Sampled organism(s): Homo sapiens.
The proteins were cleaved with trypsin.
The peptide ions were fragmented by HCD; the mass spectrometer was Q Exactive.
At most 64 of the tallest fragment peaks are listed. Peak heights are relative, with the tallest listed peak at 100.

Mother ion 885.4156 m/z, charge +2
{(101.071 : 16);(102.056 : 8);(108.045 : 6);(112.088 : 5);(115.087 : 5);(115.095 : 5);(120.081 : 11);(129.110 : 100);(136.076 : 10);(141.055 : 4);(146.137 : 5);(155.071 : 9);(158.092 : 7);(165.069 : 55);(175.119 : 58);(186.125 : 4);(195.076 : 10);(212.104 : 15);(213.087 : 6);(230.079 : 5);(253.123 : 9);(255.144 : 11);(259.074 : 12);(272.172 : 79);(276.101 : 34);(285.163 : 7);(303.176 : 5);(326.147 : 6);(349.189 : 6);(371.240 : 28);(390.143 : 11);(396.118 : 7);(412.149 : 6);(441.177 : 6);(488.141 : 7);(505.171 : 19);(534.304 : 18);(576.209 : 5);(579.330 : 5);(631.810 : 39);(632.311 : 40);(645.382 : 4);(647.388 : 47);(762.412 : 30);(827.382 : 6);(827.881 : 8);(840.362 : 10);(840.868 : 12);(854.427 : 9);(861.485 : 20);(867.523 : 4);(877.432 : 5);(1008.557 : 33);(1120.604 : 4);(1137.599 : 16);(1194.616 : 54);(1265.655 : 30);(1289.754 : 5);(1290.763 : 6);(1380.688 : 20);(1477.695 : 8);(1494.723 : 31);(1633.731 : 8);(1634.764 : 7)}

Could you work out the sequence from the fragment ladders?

Precursor record: m/z 885.4156 | charge 2+ | neutral mass 1768.817 Da.

y ions in order from the C-terminus, measured from water plus a proton (19.018):
y1 175.119: +156.101 = R
y2 272.172: +97.053 = P
y3 371.240: +99.068 = V
y4 534.304: +163.064 = Y
y5 647.388: +113.084 = L/I
y6 762.412: +115.024 = D
y7 861.485: +99.073 = V
y8 1008.557: +147.072 = F
y9 1137.599: +129.042 = E
y10 1194.616: +57.017 = G
y11 1265.655: +71.039 = A
y12 1380.688: +115.033 = D
y13 1494.723: +114.035 = N
From the last y ion up to MH+: 275.10 = a gap, perhaps M(+15.99) + Q

Reading from the N-terminal end, the b series starts at a proton (1.007):
b2 276.101: +275.094 = a gap, perhaps M(+15.99) + Q
b3 390.143: +114.042 = N
b4 505.171: +115.028 = D
b5 576.209: +71.038 = A

Result: [275.094 Da]NDAGEFVDLYVPR, incomplete where a mass is shown. L stands for leucine or isoleucine, which have the same mass.

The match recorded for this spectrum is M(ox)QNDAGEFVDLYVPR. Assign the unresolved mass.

M(ox)Q accounts for the 275.094 gap (calc. 275.094).
The whole peptide comes to 1768.809 Da, against 1768.817 measured.

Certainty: firm
Interpreted peaks:
101.071 → Imm-Q
102.056 → Imm-E
112.088 → Imm-R-17
120.081 → Imm-F
136.076 → Imm-Y
158.092 → y1-17
175.119 → y1
212.104 → b2-64
230.079 → internal ND
255.144 → y2-17
259.074 → b2-17
272.172 → y2
276.101 → b2
326.147 → b3-64
371.240 → y3
390.143 → b3
488.141 → b4-17
505.171 → b4
534.304 → y4
576.209 → b5
647.388 → y5
762.412 → y6
861.485 → y7
1008.557 → y8
1137.599 → y9
1194.616 → y10
1265.655 → y11
1380.688 → y12
1477.695 → y13-17
1494.723 → y13